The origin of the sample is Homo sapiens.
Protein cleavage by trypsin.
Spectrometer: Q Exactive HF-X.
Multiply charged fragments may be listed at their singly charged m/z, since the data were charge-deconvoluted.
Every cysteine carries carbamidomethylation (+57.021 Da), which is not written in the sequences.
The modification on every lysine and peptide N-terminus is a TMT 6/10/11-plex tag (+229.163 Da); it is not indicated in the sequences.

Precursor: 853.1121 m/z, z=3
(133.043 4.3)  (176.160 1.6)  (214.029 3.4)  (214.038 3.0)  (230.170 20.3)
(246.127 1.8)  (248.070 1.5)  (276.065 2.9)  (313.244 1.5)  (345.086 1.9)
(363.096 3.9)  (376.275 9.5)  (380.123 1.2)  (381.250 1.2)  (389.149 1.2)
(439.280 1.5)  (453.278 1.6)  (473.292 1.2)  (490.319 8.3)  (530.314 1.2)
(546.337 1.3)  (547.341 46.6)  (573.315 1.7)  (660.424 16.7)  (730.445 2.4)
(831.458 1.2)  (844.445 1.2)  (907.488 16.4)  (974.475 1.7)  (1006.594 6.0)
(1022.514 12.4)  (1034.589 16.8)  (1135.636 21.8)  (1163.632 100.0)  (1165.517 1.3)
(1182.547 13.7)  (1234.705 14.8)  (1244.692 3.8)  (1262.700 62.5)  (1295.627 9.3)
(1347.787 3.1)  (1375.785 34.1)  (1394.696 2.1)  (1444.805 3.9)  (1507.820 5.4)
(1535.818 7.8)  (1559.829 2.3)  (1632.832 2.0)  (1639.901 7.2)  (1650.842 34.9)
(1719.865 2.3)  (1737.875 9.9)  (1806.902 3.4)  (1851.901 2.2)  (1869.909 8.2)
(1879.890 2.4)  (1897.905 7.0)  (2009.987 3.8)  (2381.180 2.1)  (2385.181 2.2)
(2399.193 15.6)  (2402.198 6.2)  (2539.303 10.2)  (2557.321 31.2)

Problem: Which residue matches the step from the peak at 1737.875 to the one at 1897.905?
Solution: Subtraction gives 160.030, which matches the residue mass of cysteine (C) with carbamidomethylation (160.031).

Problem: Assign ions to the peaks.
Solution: y1+ at 376.275 | y2+ at 490.319 | y3+ at 547.341 | y4+ at 660.424 | y6+ at 907.488 | y7+ at 1022.514 | y8+ at 1182.547 | y9+ at 1295.627 | y10+ at 1394.696 | b3++ at 381.250 | b5++ at 453.278 | b6+ at 1034.589 | b7+ at 1163.632 | b8+ at 1262.700 | b9+ at 1375.785 | b10+ at 1535.818 | b11+ at 1650.842 | b12+ at 1737.875 | b13+ at 1897.905 | y2-NH3+ at 473.292 | y3-NH3+ at 530.314 | y8-NH3+ at 1165.517 | b7-H2O++ at 573.315 | b8-H2O+ at 1244.692 | b11-H2O+ at 1632.832 | b12-H2O+ at 1719.865 | b13-H2O+ at 1879.890 | a6+ at 1006.594 | a7+ at 1135.636 | a8+ at 1234.705 | a9+ at 1347.787 | a10+ at 1507.820 | a13+ at 1869.909 | precursor+ at 2557.321 | int SC at 248.070 | int CD at 276.065 | int CDS-H2O at 345.086 | int CDS at 363.096 | int LCD at 389.149 | immonium C(cam) at 133.043 | cleaved tag at 230.170

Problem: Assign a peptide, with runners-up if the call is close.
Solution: SKSGSEEVLCDSCIGNK
Match confidence: 0.99
Could also be: none